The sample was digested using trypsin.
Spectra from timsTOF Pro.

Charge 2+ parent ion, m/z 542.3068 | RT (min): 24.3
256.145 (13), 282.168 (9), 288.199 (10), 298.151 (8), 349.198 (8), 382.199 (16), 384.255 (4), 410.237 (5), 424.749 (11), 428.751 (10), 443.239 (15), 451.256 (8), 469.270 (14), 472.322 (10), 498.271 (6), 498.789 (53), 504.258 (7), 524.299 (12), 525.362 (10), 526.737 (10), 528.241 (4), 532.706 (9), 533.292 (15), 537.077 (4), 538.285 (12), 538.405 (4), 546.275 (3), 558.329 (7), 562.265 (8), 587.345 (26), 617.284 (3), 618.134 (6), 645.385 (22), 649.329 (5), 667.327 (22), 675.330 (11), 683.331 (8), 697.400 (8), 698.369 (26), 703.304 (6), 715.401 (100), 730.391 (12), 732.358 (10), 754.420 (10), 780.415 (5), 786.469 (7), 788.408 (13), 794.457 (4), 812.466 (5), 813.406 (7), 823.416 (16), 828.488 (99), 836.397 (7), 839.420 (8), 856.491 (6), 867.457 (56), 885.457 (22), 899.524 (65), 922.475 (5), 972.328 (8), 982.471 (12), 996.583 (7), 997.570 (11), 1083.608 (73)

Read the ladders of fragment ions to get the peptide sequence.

Precursor: m/z 542.3068; charge: 2+; neutral mass: 1082.599 Da.

y series read C-terminus first; origin at water plus a proton (19.018):
y2 288.199: +269.181 = a gap consistent with L/I + R
y4 472.322: +184.123 = a gap consistent with A + L/I
y5 587.345: +115.023 = D
y6 715.401: +128.056 = Q
y7 828.488: +113.087 = L/I
y8 899.524: +71.036 = A
y9 996.583: +97.059 = P
Last y ion to whole peptide (MH+): 87.02 = S

So far the sequence reads SPALQD[184.123 Da][269.181 Da], with masses in place of the unread parts. Read L as L or I.

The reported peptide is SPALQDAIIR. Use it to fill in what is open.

184.123 Da is AI, whose residues add up to 184.121.
269.181 Da is IR, whose residues add up to 269.185.
Total: 1082.608 Da calculated, 1082.599 Da from the precursor.

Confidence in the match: very high, 99%
Explained peaks: y2 = 288.199; y4 = 472.322; y5 = 587.345; y6 = 715.401; y7 = 828.488; y8 = 899.524; y9 = 996.583; y9²⁺ = 498.789; b7 = 683.331; y3-NH3 = 384.255; y6-H2O = 697.400; y6-NH3 = 698.369; y6-H2O²⁺ = 349.198; precursor-H2O²⁺ = 533.292; precursor = 1083.608; internal PALQ = 410.237